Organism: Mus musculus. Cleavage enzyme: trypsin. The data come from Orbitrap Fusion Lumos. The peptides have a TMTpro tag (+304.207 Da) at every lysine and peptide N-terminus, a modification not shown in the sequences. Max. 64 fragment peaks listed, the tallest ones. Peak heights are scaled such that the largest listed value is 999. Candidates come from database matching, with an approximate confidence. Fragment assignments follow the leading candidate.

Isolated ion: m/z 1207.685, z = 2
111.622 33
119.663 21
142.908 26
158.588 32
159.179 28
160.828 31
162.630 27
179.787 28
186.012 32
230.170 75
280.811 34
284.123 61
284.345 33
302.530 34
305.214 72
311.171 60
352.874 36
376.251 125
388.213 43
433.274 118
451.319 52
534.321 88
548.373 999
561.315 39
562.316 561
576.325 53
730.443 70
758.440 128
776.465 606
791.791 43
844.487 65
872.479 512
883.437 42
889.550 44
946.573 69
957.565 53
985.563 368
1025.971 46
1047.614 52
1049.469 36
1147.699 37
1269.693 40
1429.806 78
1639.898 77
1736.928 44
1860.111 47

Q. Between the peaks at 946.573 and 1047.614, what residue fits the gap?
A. The spacing of 101.041 matches threonine (T), whose residue mass is 101.048.

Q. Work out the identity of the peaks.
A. y1 +K 451.319, y2 +P 548.373, y4 +PM 776.465, y5 +L 889.550, y6 +G 946.573, y7 +T 1047.614, y11 1429.806, b1 +A 376.251, b2 +G 433.274, b3 +E 562.316, b5 +PV 758.440, b6 +N 872.479, b7 +I 985.563, y13-NH3 1639.898, a3 534.321, a5 730.443, a6 844.487, a7 957.565, internal GEP 284.123, internal PVN 311.171, intact tag 305.214

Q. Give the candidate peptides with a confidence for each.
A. AGEPVNIPADVTGLPMPK [0.99]

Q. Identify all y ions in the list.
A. y1, y2, y4, y5, y6, y7 and y11.

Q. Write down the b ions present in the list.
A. b1, b2, b3, b5, b6 and b7.

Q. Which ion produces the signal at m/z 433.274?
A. The peak at m/z 433.274 belongs to b2, i.e. the first 2 residues (AG), charge 1+.

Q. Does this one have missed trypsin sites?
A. None.